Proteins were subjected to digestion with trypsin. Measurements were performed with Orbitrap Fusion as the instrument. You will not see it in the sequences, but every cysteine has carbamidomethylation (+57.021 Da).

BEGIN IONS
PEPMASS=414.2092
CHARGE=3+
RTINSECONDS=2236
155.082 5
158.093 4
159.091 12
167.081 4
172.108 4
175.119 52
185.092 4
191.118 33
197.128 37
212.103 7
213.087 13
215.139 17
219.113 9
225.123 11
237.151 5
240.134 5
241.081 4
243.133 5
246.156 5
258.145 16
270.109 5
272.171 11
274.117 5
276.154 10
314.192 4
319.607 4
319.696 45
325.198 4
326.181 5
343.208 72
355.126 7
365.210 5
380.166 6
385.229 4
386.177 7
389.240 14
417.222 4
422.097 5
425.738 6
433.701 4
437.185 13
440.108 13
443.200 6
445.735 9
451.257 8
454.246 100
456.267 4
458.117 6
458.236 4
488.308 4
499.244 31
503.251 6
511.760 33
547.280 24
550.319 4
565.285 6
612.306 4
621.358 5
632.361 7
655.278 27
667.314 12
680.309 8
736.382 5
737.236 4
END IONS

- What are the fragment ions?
  175.12 [y1 +R] | 319.70 [y5 2+] | 425.74 [y7 2+ +PD] | 454.25 [y8 2+ +G] | 511.76 [y9 2+ +D] | 547.28 [y10 2+ +A] | 219.11 [b2 +FA] | 158.09 [y1-NH3] | 314.19 [y2-NH3] | 451.26 [y3-NH3] | 550.32 [y4-NH3] | 621.36 [y5-NH3] | 736.38 [y6-NH3] | 417.22 [y7-NH3 2+] | 445.74 [y8-NH3 2+] | 503.25 [y9-NH3 2+] | 191.12 [a2] | 155.08 [int GP] | 185.09 [int PD-CO] | 213.09 [int PD] | 270.11 [int DGP]

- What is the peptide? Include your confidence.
  FADGPDAVHRR, almost certain

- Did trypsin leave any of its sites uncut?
  1, namely after R10.

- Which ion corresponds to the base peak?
  The ion observed at m/z 454.246 is y8 2+. It represents the last 8 residues (GPDAVHRR), charge 2+.

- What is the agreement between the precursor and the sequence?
  The error is -4.1 ppm, given a calculated m/z of 414.2109.